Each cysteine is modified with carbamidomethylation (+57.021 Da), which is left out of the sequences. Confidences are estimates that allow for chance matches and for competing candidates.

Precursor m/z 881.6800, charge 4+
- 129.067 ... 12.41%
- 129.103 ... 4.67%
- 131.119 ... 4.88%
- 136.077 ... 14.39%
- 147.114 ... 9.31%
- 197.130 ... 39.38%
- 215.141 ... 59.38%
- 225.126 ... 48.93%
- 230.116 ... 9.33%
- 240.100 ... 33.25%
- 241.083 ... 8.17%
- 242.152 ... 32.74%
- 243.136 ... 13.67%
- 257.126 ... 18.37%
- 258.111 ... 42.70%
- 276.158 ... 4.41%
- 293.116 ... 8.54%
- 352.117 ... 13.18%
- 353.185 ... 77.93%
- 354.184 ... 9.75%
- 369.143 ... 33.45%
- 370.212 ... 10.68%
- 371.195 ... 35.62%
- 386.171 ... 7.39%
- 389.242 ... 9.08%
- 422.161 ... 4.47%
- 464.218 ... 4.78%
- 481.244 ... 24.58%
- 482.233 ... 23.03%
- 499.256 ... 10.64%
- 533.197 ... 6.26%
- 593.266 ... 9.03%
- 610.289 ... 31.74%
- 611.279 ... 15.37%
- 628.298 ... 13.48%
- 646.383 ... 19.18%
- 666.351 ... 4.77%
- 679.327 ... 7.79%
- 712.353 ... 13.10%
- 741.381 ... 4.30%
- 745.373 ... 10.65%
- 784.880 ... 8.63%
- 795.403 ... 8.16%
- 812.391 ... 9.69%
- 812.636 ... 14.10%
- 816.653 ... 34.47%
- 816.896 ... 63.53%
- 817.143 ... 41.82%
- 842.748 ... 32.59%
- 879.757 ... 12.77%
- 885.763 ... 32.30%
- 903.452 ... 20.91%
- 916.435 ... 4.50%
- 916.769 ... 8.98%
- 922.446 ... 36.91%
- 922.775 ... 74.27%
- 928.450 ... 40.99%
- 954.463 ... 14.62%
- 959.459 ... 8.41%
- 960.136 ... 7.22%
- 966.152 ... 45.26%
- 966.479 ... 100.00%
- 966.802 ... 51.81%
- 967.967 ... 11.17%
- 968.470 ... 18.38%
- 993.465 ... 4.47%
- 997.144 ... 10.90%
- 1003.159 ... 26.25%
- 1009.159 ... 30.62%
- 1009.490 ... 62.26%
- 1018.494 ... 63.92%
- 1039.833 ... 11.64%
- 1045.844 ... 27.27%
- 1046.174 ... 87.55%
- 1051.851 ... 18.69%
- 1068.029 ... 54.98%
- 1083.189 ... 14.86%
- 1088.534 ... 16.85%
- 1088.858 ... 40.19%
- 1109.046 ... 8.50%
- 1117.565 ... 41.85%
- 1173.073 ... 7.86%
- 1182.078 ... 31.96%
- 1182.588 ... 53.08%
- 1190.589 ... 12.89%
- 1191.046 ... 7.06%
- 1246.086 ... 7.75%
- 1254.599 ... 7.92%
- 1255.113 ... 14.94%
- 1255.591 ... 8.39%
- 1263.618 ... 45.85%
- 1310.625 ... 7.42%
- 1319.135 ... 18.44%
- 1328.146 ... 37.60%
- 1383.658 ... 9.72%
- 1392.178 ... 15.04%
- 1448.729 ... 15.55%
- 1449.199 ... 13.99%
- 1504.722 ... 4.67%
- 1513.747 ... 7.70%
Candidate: ELQQELQEYEVVTESEKRDENWDKEIEK (prob. 99%)
Formula: C151H235N39O58; Calculated mass: 3522.6638 Da; Taxon: Homo sapiens; Neutral mass: 3522.691 Da; Order not fixed by the main ion series: E1-L2, S15-E16, K17-D19, E20-D23, K24-E25
Fragment annotation: 966.479 y23+++ iso1, 1046.174 b25+++ iso1, 353.185 b3-H2O, 1018.494 y16++, 1009.490 y16-H2O++, 215.141 a2, 1068.029 y17++, 1182.588 y19++ iso1, 225.126 b2-H2O, 1263.618 y20++, 966.152 y23+++, 258.111 internal-QE, 1117.565 y18++, 928.450 y22+++, 1328.146 y21++, 371.195 b3, 240.100 internal-QE-H2O, 242.152 internal-LQ, 842.748 y20+++, 885.763 y21+++, 1182.078 y19++, 610.289 b5-H2O, 1009.159 y24+++, 1045.844 b25+++, 481.244 b4-H2O, 482.233 b4-NH3, 903.452 y14++, 646.383 y5, 1051.851 y25+++, 1319.135 y21-H2O++, 968.470 y15++ iso1, 257.126 internal-QQ, 1448.729 y23++, 611.279 b5-NH3, 1392.178 y22++, 1255.113 y20-NH3++, 136.077 immonium Y, 243.136 b2, 628.298 b5, 712.353 y17+++, 1190.589 y9, 967.967 y15++, 370.212 internal-LQQ, 745.373 y18+++, 499.256 b4, 1383.658 y22-NH3++, 230.116 internal-QE-CO, 147.114 y1, 389.242 y3, 293.116 internal-EY, 1109.046 y18-NH3++, 959.459 y15-NH3++, 795.403 y12++, 1254.599 y20-H2O++, 1173.073 y19-H2O++, 679.327 y16+++, 386.171 internal-QQE, 1504.722 y24-NH3++, 129.103 y1-H2O, 422.161 internal-EYE, 276.158 y2, 741.381 b6

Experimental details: Sample species: Homo sapiens. Protease for the digest: trypsin. Peptide fragmentation: HCD.